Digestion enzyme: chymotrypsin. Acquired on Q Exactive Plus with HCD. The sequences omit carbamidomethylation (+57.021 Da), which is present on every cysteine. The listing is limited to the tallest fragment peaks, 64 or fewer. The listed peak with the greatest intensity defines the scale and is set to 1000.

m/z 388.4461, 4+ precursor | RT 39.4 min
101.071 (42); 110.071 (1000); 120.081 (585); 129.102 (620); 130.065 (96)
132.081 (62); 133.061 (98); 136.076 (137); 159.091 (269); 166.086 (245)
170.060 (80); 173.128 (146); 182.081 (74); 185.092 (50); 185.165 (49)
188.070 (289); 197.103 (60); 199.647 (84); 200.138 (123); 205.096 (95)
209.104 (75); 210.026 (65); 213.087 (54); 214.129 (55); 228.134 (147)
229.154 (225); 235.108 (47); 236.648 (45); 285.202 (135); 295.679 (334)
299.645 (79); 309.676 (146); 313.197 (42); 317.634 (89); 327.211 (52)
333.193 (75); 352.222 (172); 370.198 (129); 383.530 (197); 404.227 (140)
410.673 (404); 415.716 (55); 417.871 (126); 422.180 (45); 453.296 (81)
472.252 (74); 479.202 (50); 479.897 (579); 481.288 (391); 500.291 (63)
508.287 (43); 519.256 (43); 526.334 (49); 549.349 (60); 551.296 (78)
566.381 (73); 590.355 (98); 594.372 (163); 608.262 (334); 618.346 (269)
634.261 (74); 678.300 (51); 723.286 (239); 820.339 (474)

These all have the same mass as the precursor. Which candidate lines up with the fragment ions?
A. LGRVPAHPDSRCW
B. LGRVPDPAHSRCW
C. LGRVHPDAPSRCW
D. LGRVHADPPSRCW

Result: A, LGRVPAHPDSRCW. Matched b and y fragment ions: 9 for A, 5 for B, 5 for C and 5 for D.

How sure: 99%
What each peak is: 110.07 imm H, 159.09 imm W, 205.10 y(1), 313.20 internal GRV, 327.21 b(3), 410.67 y(6)^2, 479.20 y(7)^2, 479.90 y(12)^3, 594.37 b(6), 608.26 y(4), 723.29 y(5), 820.34 y(6)